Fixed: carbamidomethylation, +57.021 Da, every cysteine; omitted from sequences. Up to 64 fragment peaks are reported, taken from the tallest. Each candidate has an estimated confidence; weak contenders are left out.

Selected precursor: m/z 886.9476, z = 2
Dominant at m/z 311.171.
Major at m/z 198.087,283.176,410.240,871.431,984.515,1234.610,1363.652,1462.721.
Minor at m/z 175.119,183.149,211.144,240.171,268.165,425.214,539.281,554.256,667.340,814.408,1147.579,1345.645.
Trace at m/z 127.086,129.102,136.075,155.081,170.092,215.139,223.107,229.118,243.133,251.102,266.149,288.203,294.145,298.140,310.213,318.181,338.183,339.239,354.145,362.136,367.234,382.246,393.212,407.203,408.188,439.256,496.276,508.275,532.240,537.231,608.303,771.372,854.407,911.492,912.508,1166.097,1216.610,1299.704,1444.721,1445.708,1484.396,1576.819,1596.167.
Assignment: [Carbamyl]-GPIVESYIGFIESYR - 0.99
PTMs: carbamylation on the N-terminus; Molecular formula: C82H121N19O25; Calculated mass: 1771.8781 Da; Error: +1.4 ppm; Matched intensity: 86%; Backbone bonds with an ion: 13 of 14; Source protein: Dipeptidyl peptidase 3 (DPP3, Q9NY33); Location: 305-319; Species: Homo sapiens; Measured neutral mass: 1771.881 Da
Ions assigned: immonium Y (136.075); a2 (170.092); y1 (175.119); int. PI-CO (183.149); b2 (198.087); int. PI (211.144); int. IE-CO (215.139); int. SY-CO (223.107); int. VE (229.118); int. IE (243.133); int. SY (251.102); a3 (283.176); int. PIV (310.213); b3 (311.171); int. IGF (318.181); y2 (338.183); a4 (382.246); y3-H2O (407.203); y3-NH3 (408.188); b4 (410.240); y3 (425.214); int. PIVE (439.256); y4-NH3 (537.231); b5 (539.281); y4 (554.256); b6-H2O (608.303); y5 (667.340); b7-H2O (771.372); y6 (814.408); y7-NH3 (854.407); y7 (871.431); y8 (984.515); y9 (1147.579); y10-H2O (1216.610); y10 (1234.610); y11-H2O (1345.645); y11 (1363.652); y12-H2O (1444.721); y12 (1462.721)

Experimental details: Organism: Homo sapiens. Experimental condition: clinical group: histologically normal; time: adult; material: monocytes; extract: basic reversed-phase peptide fractionation; method: basic reversed-phase fractionation, LTQ Orbitrap Elite; fraction: 02. Proteins were digested with trypsin. MS2 fragmentation method: HCD.